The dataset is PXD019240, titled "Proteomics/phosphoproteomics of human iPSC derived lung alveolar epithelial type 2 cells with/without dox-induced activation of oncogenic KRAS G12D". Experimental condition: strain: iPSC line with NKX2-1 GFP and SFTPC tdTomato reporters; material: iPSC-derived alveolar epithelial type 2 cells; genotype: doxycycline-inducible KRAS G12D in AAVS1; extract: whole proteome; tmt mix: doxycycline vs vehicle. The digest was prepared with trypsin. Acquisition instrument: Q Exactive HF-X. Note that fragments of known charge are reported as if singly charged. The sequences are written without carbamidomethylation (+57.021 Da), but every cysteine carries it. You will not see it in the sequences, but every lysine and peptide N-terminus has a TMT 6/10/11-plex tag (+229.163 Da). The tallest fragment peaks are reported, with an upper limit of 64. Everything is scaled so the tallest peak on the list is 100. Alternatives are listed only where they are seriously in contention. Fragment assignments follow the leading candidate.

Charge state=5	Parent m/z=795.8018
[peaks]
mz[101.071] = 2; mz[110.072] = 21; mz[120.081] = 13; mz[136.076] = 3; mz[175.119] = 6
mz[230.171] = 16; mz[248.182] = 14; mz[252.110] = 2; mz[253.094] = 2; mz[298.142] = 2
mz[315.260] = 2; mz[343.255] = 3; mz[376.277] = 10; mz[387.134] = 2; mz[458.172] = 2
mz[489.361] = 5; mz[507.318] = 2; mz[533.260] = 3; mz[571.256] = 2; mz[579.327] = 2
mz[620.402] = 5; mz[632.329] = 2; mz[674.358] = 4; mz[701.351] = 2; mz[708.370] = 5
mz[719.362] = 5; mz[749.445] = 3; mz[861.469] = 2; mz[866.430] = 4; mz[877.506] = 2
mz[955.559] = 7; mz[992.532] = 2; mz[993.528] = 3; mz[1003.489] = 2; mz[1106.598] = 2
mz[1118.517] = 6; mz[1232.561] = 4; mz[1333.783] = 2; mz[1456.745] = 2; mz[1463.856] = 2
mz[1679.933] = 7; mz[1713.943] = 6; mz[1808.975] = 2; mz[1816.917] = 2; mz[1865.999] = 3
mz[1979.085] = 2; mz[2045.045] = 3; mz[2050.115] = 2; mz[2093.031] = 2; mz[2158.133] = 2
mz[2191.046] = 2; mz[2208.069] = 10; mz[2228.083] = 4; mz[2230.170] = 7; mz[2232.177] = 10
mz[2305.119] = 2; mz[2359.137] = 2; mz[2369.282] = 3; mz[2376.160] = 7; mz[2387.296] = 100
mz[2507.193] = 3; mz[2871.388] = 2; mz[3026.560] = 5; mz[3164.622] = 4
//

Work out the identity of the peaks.
376.277 [y1 +K]; 489.361 [y2 +L]; 620.402 [y3 +M]; 749.445 [y4 +E]; 877.506 [y5 +Q]; 992.532 [y6 +D]; 533.260 [b3 +DGM]; 632.329 [b4 +V]; 719.362 [b5 +S]; 866.430 [b6 +F]; 1003.489 [b7 +H]; 1118.517 [b8 +D]; 1232.561 [b9 +N]; 2093.031 [b14]; 701.351 [b5-H2O]; 861.469 [internal-PEKYN]; 101.071 [immonium Q]; 110.072 [immonium H]; 120.081 [immonium F]; 136.076 [immonium Y]; 230.171 [cleaved tag]

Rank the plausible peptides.
DGMVSFHDNPEKYNNPAMLHNIDQEMLK
Probability: 0.99

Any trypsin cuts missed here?
Yes; the enzyme missed 1, after K12.